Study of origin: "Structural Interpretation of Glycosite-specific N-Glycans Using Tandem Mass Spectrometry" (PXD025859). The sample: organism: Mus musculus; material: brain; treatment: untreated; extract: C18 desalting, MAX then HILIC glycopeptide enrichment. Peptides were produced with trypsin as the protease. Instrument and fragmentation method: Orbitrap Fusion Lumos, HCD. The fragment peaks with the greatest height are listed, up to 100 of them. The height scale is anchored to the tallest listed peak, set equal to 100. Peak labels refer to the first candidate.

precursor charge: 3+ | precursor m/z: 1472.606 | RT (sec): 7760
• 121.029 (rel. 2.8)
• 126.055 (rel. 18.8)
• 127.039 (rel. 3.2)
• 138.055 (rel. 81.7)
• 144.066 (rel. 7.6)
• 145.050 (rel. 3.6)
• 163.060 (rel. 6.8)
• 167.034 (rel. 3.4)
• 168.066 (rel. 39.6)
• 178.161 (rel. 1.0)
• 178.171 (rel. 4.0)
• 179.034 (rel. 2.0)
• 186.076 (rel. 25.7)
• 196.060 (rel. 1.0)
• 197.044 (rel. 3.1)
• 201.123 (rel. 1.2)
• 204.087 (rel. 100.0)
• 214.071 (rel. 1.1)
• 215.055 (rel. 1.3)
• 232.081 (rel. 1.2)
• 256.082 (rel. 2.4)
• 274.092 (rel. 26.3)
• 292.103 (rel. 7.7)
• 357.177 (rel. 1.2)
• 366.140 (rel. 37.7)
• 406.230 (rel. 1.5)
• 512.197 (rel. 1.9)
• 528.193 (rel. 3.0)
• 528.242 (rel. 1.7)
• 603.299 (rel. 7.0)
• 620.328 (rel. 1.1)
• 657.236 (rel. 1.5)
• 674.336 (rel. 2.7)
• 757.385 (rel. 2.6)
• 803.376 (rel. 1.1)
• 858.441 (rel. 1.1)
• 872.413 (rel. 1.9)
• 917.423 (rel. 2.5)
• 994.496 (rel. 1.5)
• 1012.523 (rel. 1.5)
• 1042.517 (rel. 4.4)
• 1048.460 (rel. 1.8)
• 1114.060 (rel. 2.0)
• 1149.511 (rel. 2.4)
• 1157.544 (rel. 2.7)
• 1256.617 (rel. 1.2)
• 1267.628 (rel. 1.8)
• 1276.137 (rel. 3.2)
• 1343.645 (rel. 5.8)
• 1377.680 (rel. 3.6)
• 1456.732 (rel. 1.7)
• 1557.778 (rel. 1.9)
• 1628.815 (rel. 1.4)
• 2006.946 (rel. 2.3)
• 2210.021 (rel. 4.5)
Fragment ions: 603.299: y5 | 674.336: y6 +A | 803.376: y7 +E | 917.423: y8 +N | 1048.460: y9 +M | 1149.511: y10 +T | 858.441: b8 | 138.055: HexNAc fragment | 144.066: HexNAc fragment | 168.066: HexNAc-2H2O | 186.076: HexNAc-H2O | 204.087: HexNAc | 274.092: NeuAc-H2O | 292.103: NeuAc | 366.140: HexHexNAc | 512.197: HexHexNAcFuc | 528.193: Hex2HexNAc | 657.236: HexHexNAcNeuAc | 2006.946: Y0 | 2210.021: Y1 | 201.123: internal IS | 357.177: internal LNE
Call: AVISMLNETMNEAPEETK, glycosylated (about 2409 Da of glycan, composition uncertain) (probable)
Precursor neutral mass: 4414.796 Da